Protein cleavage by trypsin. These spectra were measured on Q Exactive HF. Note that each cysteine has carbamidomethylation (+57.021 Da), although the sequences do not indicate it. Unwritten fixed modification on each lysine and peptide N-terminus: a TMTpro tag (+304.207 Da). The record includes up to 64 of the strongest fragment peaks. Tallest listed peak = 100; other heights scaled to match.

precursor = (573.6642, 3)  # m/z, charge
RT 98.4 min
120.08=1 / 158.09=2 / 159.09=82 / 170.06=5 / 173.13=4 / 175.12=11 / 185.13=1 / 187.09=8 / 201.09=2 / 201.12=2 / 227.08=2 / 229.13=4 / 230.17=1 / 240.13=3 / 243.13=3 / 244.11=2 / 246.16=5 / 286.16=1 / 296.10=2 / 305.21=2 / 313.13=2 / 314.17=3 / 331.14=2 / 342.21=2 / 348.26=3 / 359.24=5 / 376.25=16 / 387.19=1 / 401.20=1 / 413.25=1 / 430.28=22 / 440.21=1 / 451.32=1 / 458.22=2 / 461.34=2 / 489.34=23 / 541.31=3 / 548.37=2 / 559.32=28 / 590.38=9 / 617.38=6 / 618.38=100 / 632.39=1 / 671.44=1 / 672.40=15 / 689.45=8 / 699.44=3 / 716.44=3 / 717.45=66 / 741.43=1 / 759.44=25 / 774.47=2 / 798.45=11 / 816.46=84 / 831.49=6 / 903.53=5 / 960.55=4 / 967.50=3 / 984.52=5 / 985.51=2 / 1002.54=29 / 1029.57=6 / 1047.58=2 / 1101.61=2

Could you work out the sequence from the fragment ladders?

Precursor: m/z 573.6642; charge: 3+; neutral mass: 1717.971 Da.

The y series goes from the C-terminus, and its starting value is water plus a proton (19.018):
y1 175.12: +156.10 = R
y2 246.16: +71.04 = A
y3 359.24: +113.08 = L/I
y4 430.28: +71.04 = A
y5 559.32: +129.04 = E
y6 672.40: +113.08 = L/I
y7 759.44: +87.04 = S
y8 816.46: +57.02 = G
y9 1002.54: +186.08 = W
y10 1101.61: +99.07 = V
Gap between the last y ion and the whole peptide (MH+): 617.37 = a gap, not read here

From the N-terminus, the b series, with one proton (1.007) as its origin:
b1 376.25: +375.24 = A with the terminal +304.21
b2 489.34: +113.09 = L/I
b3 618.38: +129.04 = E
b4 717.45: +99.07 = V
b5 903.53: +186.08 = W
b6 960.55: +57.02 = G
b7 1047.58: +87.03 = S

The spectrum is assigned to ALEVWGSLEALAR, calculated mass 1717.969 Da. Caveat: nothing in these steps tells L from I.

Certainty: 0.99
Ion assignments:
158.09,y(1)-NH3
159.09,imm. W
173.13,int. SL-CO
175.12,y(1)
185.13,int. AL
201.09,int. EA
201.12,int. SL
229.13,y(2)-NH3
243.13,int. LE
244.11,int. WG
246.16,y(2)
286.16,int. VW
305.21,tag ion
313.13,int. WGS-H2O
314.17,int. LEA
331.14,int. WGS
342.21,y(3)-NH3
348.26,a(1)
359.24,y(3)
376.25,b(1)
387.19,int. GSLE
401.20,int. SLEA
413.25,y(4)-NH3
430.28,y(4)
461.34,a(2)
489.34,b(2)
541.31,y(5)-H2O
559.32,y(5)
590.38,a(3)
618.38,b(3)
672.40,y(6)
689.45,a(4)
699.44,b(4)-H2O
717.45,b(4)
741.43,y(7)-H2O
759.44,y(7)
798.45,y(8)-H2O
816.46,y(8)
903.53,b(5)
960.55,b(6)
984.52,y(9)-H2O
985.51,y(9)-NH3
1002.54,y(9)
1029.57,b(7)-H2O
1047.58,b(7)
1101.61,y(10)